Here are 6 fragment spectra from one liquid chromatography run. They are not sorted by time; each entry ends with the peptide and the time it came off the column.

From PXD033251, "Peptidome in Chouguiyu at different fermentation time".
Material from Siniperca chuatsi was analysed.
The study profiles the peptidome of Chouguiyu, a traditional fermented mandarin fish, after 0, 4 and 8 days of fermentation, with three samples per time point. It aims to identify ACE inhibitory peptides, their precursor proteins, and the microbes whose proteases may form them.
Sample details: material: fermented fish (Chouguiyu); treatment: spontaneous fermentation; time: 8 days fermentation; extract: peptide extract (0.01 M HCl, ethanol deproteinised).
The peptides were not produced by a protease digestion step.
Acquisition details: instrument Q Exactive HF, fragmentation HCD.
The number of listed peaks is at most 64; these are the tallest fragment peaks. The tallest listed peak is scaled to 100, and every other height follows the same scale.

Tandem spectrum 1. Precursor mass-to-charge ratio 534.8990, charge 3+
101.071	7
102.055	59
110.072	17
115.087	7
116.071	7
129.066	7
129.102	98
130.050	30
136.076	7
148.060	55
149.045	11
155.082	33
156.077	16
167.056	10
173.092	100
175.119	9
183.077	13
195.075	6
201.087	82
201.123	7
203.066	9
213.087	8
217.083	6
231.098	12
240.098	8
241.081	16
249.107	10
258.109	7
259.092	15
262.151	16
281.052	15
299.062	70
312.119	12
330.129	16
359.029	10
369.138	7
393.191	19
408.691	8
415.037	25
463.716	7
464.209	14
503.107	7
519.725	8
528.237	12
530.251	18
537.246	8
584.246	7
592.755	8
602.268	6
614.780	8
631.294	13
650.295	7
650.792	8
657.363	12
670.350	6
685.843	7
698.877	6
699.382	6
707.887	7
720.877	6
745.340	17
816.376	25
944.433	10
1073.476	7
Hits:
* AEEAEEQANTHMSR (prob. 99%)
Peak labels:
- imm(Q), 101.071
- imm(E), 102.055
- imm(H), 110.072
- a(2), 173.092
- y(1), 175.119
- b(2)-18, 183.077
- b(2), 201.087
- y(2), 262.151
- b(3)-18, 312.119
- b(3), 330.129
- y(3), 393.191
- y(7)(2+), 408.691
- y(8)-18(2+), 463.716
- y(8)-17(2+), 464.209
- y(9)-18(2+), 528.237
- y(4), 530.251
- y(9)(2+), 537.246
- y(10)-18(2+), 592.755
- y(5), 631.294
- y(6), 745.340
- y(7), 816.376
- y(8), 944.433
- y(9), 1073.476
RT (min): 13.7

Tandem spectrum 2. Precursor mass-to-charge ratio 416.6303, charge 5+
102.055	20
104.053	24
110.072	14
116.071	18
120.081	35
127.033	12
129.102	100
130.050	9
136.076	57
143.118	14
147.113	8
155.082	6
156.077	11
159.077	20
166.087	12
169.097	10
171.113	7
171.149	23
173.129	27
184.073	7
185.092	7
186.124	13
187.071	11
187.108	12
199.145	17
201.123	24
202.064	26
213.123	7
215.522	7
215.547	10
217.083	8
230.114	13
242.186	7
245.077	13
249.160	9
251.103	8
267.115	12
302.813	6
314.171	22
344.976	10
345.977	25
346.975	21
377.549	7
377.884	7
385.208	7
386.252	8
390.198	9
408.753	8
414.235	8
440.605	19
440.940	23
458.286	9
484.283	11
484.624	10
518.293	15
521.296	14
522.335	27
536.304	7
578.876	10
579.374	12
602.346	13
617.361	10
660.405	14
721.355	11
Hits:
* VVDADEMYLKGKLVKKEGG (prob. 99%)
Peak labels:
- imm(E), 102.055
- imm(M), 104.053
- imm(Y), 136.076
- a(2), 171.149
- b(2), 199.145
- b(3), 314.171
- b(4), 385.208
- y(11)(3+), 386.252
- y(4), 390.198
- y(12)(3+), 440.605
- y(12)(3+) isotope, 440.940
- y(9)(2+), 458.286
- y(13)(3+), 484.283
- y(5), 518.293
- y(10)(2+), 522.335
- y(11)(2+), 578.876
- y(11)(2+) isotope, 579.374
- y(6), 617.361
- y(12)(2+), 660.405
RT (min): 29.7

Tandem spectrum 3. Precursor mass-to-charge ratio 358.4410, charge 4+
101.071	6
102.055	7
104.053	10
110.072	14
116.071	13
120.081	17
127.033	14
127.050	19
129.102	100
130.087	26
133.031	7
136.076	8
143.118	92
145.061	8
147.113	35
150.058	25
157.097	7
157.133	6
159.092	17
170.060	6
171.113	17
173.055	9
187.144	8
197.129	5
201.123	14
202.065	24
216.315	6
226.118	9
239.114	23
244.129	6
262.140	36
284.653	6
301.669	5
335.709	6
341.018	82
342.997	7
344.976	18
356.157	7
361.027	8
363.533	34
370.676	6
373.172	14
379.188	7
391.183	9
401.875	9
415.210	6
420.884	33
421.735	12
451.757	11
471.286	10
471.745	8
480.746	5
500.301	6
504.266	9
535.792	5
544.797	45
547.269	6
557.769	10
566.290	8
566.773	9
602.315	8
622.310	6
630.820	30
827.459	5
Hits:
* AVGDWRKNIEDK (prob. 99%)
Peak labels:
- imm(E), 102.055
- y(1)-18, 129.102
- y(1)-17, 130.087
- a(2), 143.118
- internal GD-28, 145.061
- y(1), 147.113
- internal VG, 157.097
- imm(W), 159.092
- b(2), 171.113
- internal GD, 173.055
- y(2)-18, 244.129
- y(2), 262.140
- y(8)(3+), 363.533
- y(3)-18, 373.172
- y(3), 391.183
- y(9)(3+), 401.875
- y(10)(3+), 420.884
- y(7)(2+), 451.757
- internal WRK, 471.286
- y(4), 504.266
- y(8)-18(2+), 535.792
- y(8)(2+), 544.797
- y(9)(2+), 602.315
- y(10)-17(2+), 622.310
- y(10)(2+), 630.820
RT (min): 25.1

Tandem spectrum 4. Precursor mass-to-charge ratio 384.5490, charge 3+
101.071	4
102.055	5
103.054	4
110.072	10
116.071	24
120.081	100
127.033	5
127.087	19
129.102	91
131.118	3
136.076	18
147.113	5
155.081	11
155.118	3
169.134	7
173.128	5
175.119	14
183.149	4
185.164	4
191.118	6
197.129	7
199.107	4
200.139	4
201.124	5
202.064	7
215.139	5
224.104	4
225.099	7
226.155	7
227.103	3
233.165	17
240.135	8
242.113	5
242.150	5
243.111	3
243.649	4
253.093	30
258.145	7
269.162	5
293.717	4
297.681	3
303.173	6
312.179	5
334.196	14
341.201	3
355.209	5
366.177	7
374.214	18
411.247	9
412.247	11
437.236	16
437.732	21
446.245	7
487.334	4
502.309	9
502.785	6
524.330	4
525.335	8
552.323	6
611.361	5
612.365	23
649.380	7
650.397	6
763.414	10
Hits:
* FLQNFKAGAR (prob. 99%)
Peak labels:
- imm(Q), 101.071
- imm(F), 120.081
- y(1), 175.119
- a(2), 233.165
- y(3), 303.173
- y(4), 374.214
- y(8)-17(2+), 437.732
- y(8)(2+), 446.245
- y(5), 502.309
- y(9)(2+), 502.785
- y(6), 649.380
- y(7), 763.414
RT (min): 24.9

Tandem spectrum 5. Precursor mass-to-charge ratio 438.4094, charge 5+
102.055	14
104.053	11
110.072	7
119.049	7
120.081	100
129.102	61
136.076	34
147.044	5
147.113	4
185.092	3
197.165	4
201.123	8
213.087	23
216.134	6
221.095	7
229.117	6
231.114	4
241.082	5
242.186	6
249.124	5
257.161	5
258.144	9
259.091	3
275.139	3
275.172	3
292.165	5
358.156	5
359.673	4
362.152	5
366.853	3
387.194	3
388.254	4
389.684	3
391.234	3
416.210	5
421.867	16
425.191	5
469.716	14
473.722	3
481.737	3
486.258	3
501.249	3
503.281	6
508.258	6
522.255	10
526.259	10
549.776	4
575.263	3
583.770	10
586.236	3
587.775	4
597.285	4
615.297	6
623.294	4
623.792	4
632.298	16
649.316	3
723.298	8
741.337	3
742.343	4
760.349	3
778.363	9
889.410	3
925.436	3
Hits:
* YKVEEEFPDLSKHNNHMA (prob. 99%)
Peak labels:
- imm(E), 102.055
- imm(M), 104.053
- imm(H), 110.072
- imm(F), 120.081
- imm(Y), 136.076
- internal PD-28, 185.092
- internal LS, 201.123
- internal PD, 213.087
- internal SK, 216.134
- y(2), 221.095
- internal VE, 229.117
- internal EE-18, 241.082
- internal EE, 259.091
- b(2)-17, 275.139
- b(2), 292.165
- y(3), 358.156
- y(6)(2+), 362.152
- b(6)(2+), 389.684
- b(3), 391.234
- y(11)(3+), 421.867
- y(8)(2+), 469.716
- internal KVEE, 486.258
- y(9)(2+), 526.259
- y(10)-17(2+), 575.263
- y(10)(2+), 583.770
- y(5), 586.236
- y(11)-18(2+), 623.294
- y(11)-17(2+), 623.792
- y(11)(2+), 632.298
- b(5), 649.316
- y(6), 723.298
- b(6)-18, 760.349
- b(6), 778.363
- b(7), 925.436
RT (min): 35.0

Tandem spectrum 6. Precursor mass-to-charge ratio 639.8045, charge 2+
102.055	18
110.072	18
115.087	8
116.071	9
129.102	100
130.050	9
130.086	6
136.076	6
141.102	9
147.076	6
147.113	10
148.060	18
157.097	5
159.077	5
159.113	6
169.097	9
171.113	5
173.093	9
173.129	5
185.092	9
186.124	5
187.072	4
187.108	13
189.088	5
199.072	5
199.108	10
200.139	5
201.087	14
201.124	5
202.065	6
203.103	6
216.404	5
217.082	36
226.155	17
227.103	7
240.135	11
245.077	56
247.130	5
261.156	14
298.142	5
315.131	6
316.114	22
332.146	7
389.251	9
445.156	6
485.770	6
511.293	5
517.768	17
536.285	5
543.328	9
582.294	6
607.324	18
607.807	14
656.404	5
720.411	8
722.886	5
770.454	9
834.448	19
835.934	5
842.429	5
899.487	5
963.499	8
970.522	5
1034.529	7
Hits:
* DEAENLAM[Oxidation]KGGK (prob. 99%)
Peak labels:
- imm(E), 102.055
- y(1)-18, 129.102
- y(1)-17, 130.086
- y(1), 147.113
- y(2)-18, 186.124
- y(2)-17, 187.108
- a(2), 217.082
- b(2), 245.077
- y(3), 261.156
- internal AEN, 315.131
- b(3), 316.114
- y(4), 389.251
- b(4), 445.156
- y(10)-64(2+), 485.770
- y(10)(2+), 517.768
- y(5), 536.285
- y(6)-64, 543.328
- y(11)(2+), 582.294
- y(6), 607.324
- precursor-64(2+), 607.807
- y(7), 720.411
- y(8)-64, 770.454
- y(8), 834.448
- y(9), 963.499
- y(10), 1034.529
RT (min): 14.9